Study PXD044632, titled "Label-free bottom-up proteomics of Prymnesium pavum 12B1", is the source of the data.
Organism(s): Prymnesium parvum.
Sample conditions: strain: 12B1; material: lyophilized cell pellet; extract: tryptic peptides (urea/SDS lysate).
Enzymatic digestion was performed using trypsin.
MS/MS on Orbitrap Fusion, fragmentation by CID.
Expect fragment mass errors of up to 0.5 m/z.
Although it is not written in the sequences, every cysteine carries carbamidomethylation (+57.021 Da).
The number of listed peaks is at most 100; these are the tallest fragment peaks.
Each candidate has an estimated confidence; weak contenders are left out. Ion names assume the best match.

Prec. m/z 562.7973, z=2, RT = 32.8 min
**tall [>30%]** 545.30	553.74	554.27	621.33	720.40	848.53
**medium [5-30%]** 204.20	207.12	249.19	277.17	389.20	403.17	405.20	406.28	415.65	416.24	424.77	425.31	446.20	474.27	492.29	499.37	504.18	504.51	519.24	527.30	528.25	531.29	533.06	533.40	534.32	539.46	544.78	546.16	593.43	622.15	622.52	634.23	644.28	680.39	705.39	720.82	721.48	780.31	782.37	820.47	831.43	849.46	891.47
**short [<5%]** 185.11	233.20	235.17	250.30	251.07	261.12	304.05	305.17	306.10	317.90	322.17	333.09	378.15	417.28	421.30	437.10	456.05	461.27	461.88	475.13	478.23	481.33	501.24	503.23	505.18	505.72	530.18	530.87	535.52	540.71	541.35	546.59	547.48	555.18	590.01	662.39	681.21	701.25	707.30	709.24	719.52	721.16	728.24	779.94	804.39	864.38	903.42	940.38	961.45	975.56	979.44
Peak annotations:
mz,ion
554.27,parent-H2O++
621.33,y6+
848.53,y8+
720.40,y7+
249.19,a2+
405.20,b3+
277.17,b2+
849.46,y8+ iso1
424.77,y8++
504.18,b4+
406.28,y4+
534.32,y5+
204.20,y2+
831.43,y8-NH3+
820.47,b7+
622.15,y6+ iso1
389.20,y4-NH3+
305.17,y3+
Leading candidate: YLQVSQTTGK
Probability: 0.99
Formula: C49H81N13O17; Precursor error: -6.5 ppm; Explained intensity: 39%; Bonds covered: 7 of 9; Source protein: Kringle domain-containing protein (AB1Y20_002397, A0AB34JAS6); Observed mass: 1123.580 Da